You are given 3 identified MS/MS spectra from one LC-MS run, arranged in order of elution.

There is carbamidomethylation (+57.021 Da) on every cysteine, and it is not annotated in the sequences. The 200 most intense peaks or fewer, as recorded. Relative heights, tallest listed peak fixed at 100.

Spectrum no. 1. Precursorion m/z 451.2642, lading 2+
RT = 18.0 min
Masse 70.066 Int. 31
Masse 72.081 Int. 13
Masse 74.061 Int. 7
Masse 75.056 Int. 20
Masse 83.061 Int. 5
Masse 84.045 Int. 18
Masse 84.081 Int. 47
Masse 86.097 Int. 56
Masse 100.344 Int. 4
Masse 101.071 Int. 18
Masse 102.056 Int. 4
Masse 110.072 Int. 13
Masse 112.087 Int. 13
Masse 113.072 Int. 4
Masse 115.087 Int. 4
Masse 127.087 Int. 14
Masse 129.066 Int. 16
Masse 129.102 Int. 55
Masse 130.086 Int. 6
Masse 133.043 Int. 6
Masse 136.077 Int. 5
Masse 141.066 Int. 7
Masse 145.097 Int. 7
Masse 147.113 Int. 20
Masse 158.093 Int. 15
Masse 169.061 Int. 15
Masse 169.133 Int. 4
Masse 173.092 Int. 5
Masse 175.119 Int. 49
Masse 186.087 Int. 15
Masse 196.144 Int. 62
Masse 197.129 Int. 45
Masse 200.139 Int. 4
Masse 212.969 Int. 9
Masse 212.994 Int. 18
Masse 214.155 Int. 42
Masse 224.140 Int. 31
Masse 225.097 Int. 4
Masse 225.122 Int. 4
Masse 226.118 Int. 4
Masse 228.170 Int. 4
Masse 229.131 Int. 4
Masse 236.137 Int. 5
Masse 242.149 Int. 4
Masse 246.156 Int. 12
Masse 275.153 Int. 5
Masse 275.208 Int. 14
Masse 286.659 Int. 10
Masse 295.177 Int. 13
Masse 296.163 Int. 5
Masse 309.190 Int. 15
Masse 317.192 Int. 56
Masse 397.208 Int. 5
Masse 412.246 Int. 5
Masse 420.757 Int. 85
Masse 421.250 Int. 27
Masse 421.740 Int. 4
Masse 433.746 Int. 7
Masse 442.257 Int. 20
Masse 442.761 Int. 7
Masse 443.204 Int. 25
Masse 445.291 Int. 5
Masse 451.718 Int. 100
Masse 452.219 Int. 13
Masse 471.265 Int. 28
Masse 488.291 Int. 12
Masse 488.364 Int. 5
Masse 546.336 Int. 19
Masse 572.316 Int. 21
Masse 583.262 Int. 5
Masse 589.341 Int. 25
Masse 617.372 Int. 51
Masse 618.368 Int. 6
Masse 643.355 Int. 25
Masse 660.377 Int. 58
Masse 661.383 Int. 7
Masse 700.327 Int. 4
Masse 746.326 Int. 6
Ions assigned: 175.119 = y1 | 246.156 = y2 | 317.192 = y3 | 488.291 = y4 | 589.341 = y5 | 295.177 = y5^2+ | 660.377 = y6 | 242.149 = b2 | 158.093 = y1-NH3 | 229.131 = y2-NH3 | 471.265 = y4-NH3 | 236.137 = y4-NH3^2+ | 572.316 = y5-NH3 | 286.659 = y5-NH3^2+ | 643.355 = y6-NH3 | 224.140 = b2-H2O | 225.122 = b2-NH3 | 296.163 = b3-NH3 | 397.208 = b4-NH3 | 101.071 = a1 | 214.155 = a2 | 442.257 = precursor-H2O^2+ | 74.061 = imm. T | 84.045 = imm. Q-NH3 | 86.097 = imm. L/I | 112.087 = imm. R-NH3 | 442.761 = precursor-H2O^2+ M+1 | 661.383 = y6 M+1
Plausible peptides:
#1 QLATK(carb)AAR, 90%
Formula: C37H68N14O12; Precursor mass error: -0.3 ppm; Backbone bonds with an ion: 6 of 7; Order not shown by the fragments: Q1-L2

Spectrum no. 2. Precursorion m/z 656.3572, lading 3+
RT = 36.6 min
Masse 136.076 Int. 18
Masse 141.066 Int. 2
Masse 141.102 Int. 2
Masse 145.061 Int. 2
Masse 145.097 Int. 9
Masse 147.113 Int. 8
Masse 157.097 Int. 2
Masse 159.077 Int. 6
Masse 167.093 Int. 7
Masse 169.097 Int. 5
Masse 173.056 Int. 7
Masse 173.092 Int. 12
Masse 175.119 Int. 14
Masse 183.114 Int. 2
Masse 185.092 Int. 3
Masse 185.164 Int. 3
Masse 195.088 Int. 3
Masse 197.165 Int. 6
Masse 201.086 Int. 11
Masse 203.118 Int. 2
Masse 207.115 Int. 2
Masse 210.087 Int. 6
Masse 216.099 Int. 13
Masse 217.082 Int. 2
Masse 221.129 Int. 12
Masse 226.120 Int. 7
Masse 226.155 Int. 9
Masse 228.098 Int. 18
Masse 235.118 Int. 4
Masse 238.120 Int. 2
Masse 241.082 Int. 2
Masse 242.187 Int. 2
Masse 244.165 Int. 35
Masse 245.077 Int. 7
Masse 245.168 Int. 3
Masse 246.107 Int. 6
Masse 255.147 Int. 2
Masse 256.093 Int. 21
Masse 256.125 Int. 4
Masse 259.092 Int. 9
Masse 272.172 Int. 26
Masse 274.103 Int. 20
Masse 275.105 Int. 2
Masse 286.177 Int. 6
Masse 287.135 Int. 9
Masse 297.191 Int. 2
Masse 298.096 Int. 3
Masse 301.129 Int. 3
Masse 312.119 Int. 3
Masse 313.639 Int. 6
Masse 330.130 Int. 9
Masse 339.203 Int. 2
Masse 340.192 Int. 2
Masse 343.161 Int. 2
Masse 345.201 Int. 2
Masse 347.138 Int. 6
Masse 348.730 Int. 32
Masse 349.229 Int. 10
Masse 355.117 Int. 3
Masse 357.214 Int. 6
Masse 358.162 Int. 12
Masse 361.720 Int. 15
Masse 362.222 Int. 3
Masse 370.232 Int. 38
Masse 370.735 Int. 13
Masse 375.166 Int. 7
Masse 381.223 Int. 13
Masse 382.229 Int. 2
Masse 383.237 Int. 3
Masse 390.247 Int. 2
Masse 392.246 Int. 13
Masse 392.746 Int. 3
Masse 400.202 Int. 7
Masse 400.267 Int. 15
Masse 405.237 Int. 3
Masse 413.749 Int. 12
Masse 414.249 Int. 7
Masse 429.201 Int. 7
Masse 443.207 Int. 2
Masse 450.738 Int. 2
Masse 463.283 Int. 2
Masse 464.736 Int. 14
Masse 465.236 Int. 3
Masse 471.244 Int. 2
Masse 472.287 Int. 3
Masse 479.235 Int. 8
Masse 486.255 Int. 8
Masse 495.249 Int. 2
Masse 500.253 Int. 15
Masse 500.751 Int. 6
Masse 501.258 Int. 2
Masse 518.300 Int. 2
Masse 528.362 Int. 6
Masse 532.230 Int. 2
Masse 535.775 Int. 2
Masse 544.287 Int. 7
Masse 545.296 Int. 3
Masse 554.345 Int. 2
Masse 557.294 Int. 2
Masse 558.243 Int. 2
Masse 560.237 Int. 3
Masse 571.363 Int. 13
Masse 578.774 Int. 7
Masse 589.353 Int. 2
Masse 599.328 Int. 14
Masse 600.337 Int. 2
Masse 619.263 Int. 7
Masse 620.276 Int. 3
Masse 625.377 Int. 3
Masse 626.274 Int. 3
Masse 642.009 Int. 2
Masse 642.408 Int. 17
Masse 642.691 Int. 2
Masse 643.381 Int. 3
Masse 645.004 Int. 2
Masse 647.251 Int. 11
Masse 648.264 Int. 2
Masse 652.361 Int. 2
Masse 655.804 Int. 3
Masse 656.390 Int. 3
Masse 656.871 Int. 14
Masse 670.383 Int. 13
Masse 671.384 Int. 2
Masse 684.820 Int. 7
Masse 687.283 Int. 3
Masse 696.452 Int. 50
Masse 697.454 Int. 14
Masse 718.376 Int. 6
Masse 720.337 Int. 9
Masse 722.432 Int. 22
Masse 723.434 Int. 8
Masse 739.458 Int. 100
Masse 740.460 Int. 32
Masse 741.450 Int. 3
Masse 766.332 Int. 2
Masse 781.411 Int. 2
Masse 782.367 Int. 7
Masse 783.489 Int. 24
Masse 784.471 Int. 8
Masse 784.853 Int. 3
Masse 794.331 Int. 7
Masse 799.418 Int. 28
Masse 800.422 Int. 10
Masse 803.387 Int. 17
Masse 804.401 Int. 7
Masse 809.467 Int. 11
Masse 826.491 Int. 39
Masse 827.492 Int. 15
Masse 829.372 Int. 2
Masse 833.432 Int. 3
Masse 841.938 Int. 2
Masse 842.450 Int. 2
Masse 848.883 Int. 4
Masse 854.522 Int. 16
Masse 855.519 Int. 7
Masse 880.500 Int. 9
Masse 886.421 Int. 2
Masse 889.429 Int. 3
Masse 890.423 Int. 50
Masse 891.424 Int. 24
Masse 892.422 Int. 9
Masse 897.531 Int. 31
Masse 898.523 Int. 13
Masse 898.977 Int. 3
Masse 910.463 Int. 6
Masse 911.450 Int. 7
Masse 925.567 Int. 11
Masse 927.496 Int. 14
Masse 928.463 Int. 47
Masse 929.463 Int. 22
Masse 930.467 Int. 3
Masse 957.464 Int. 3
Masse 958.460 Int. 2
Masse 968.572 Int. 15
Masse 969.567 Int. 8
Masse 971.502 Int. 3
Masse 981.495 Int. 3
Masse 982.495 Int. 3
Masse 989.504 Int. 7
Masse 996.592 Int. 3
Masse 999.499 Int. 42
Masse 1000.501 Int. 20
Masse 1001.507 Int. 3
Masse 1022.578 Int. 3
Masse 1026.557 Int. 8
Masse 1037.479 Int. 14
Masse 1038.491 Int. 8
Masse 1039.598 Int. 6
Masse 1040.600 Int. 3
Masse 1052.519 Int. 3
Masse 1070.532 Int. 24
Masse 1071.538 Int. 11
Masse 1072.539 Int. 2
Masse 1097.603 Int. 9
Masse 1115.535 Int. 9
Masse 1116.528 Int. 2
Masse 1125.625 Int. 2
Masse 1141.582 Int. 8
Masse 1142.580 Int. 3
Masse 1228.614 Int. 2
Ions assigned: 175.119 = y1 | 272.172 = y2 | 400.267 = y3 | 571.363 = y4 | 642.408 = y5 | 739.458 = y6 | 370.232 = y6^2+ | 826.491 = y7 | 413.749 = y7^2+ | 897.531 = y8 | 968.572 = y9 | 1039.598 = y10 | 242.187 = b2 | 357.214 = b3 | 486.255 = b4 | 670.383 = b6 | 799.418 = b7 | 928.463 = b8 | 464.736 = b8^2+ | 999.499 = b9 | 500.253 = b9^2+ | 1070.532 = b10 | 535.775 = b10^2+ | 1141.582 = b11 | 1228.614 = b12 | 255.147 = y2-NH3 | 383.237 = y3-NH3 | 554.345 = y4-NH3 | 625.377 = y5-NH3 | 722.432 = y6-NH3 | 361.720 = y6-NH3^2+ | 809.467 = y7-NH3 | 405.237 = y7-NH3^2+ | 880.500 = y8-NH3 | 1022.578 = y10-NH3 | 339.203 = b3-H2O | 340.192 = b3-NH3 | 235.118 = b4-NH3^2+ | 652.361 = b6-H2O | 781.411 = b7-H2O | 910.463 = b8-H2O | 981.495 = b9-H2O | 1052.519 = b10-H2O | 971.502 = a9 | 141.066 = int(AS-H2O) | 141.102 = int(PA-CO) | 157.097 = int(SP-CO) | 159.077 = int(AS) | 169.097 = int(PA) | 173.092 = int(AE-CO) | 185.092 = int(SP) | 201.086 = int(AE) | 217.082 = int(DE-CO) | 226.155 = int(KP) | 241.082 = int(EE-H2O) | 245.077 = int(DE) | 259.092 = int(EE) | 312.119 = int(AEE-H2O) | 330.130 = int(AEE) | 343.161 = int(EAAA) | 358.162 = int(LDE) | 429.201 = int(DEIA) | 471.244 = int(LDEI) | 362.222 = y6-NH3^2+ M+1 | 370.735 = y6^2+ M+1 | 414.249 = y7^2+ M+1 | 465.236 = b8^2+ M+1 | 500.751 = b9^2+ M+1 | 671.384 = b6 M+1 | 723.434 = y6-NH3 M+1 | 740.460 = y6 M+1 | 800.422 = b7 M+1 | 827.492 = y7 M+1 | 929.463 = b8 M+1 | 930.467 = b8 M+2 | 969.567 = y9 M+1 | 982.495 = b9-H2O M+1 | 1000.501 = b9 M+1 | 1001.507 = b9 M+2 | 1040.600 = y10 M+1 | 1071.538 = b10 M+1 | 1072.539 = b10 M+2 | 1142.580 = b11 M+1
Plausible peptides:
#1 KLDEIAEEAAASPAK(carb)KPR, 90%
Formula: C84H143N25O29; Precursor mass error: +0.7 ppm; Backbone bonds with an ion: 15 of 17; Order not shown by the fragments: K1-L2, I5-A6

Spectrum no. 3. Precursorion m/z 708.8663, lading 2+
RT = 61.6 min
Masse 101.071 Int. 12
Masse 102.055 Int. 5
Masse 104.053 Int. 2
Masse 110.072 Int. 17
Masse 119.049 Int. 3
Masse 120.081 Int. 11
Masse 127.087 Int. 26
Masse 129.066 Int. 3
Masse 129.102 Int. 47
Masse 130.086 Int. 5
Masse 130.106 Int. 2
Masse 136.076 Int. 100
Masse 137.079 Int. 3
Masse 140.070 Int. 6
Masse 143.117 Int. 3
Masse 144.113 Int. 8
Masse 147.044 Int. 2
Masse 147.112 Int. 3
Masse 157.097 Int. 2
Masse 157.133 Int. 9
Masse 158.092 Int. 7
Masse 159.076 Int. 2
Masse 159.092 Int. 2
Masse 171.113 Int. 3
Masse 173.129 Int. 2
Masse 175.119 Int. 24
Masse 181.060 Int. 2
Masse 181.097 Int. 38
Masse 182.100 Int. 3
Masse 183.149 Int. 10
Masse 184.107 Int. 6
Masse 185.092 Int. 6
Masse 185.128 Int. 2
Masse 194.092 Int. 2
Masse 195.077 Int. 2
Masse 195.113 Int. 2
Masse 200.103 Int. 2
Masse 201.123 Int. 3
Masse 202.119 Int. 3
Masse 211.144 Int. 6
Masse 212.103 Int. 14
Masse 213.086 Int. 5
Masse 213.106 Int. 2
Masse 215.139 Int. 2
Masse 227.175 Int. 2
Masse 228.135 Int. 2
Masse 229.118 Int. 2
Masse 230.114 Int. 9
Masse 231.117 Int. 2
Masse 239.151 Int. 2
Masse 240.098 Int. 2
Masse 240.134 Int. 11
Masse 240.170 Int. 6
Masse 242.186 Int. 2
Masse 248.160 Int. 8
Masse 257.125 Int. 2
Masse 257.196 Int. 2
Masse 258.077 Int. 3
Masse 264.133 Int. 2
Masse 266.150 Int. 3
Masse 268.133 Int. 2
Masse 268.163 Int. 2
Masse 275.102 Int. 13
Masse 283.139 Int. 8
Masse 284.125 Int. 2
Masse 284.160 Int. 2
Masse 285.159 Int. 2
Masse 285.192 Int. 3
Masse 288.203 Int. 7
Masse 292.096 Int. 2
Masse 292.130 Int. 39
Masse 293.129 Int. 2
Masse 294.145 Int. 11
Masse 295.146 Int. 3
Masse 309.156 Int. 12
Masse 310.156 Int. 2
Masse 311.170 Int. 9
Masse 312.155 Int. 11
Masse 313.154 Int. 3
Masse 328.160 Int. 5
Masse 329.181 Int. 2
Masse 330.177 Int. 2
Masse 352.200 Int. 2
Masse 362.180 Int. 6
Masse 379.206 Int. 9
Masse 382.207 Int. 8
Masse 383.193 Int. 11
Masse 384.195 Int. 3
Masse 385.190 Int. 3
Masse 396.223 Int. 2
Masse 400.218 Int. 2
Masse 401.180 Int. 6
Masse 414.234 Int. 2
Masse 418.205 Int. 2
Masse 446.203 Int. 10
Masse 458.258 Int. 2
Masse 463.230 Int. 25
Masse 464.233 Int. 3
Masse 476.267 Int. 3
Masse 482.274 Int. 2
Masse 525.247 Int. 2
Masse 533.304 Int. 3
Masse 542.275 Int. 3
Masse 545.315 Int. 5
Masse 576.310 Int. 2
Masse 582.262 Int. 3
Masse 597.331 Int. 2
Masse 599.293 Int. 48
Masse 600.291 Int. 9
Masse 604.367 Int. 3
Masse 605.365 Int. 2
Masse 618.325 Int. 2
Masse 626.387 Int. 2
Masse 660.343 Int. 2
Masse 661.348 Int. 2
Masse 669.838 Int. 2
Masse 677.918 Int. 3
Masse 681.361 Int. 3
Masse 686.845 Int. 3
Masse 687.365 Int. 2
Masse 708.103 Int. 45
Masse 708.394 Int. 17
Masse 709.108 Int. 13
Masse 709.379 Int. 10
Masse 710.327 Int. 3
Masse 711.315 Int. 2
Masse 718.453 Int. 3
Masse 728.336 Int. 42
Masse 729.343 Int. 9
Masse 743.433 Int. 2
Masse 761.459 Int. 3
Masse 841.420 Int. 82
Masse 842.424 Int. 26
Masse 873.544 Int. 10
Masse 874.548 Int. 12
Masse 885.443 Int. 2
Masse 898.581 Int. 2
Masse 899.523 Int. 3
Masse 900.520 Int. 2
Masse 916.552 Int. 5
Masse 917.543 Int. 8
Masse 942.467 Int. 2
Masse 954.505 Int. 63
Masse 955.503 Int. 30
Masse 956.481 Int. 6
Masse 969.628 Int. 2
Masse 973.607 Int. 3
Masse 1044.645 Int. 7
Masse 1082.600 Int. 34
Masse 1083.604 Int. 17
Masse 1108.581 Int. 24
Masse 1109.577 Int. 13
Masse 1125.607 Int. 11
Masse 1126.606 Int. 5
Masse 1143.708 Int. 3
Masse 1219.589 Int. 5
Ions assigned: 175.119 = y1 | 379.206 = y3 | 542.275 = y4 | 599.293 = y5 | 728.336 = y6 | 841.420 = y7 | 954.505 = y8 | 1125.607 = y9 | 292.130 = b2 | 463.230 = b3 | 576.310 = b4 | 158.092 = y1-NH3 | 362.180 = y3-NH3 | 525.247 = y4-NH3 | 582.262 = y5-NH3 | 711.315 = y6-NH3 | 1108.581 = y9-NH3 | 618.325 = y10-H2O^2+ | 275.102 = b2-NH3 | 446.203 = b3-NH3 | 264.133 = a2 | 227.175 = int(II) | 257.196 = int(K(carb)I-CO) | 285.192 = int(K(carb)I) | 101.071 = imm. Q | 102.055 = imm. E | 120.081 = imm. F | 136.076 = imm. Y | 137.079 = imm. Y M+1 | 464.233 = b3 M+1 | 600.291 = y5 M+1 | 729.343 = y6 M+1 | 842.424 = y7 M+1 | 955.503 = y8 M+1 | 1109.577 = y9-NH3 M+1 | 1126.606 = y9 M+1
Plausible peptides:
#1 YQK(carb)IIEGYGFR, 90%
Formula: C66H97N17O18; Precursor mass error: -1.2 ppm; Backbone bonds with an ion: 8 of 10; Order not shown by the fragments: Y1-Q2, G9-F10

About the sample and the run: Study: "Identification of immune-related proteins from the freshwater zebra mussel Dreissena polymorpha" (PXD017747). The sample under study is from Dreissena polymorpha. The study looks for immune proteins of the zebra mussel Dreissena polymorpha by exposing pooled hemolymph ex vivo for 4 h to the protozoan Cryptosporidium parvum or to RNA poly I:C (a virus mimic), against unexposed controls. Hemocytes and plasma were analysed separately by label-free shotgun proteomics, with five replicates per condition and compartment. Proteins were digested with trypsin. These spectra were measured on Q Exactive HF.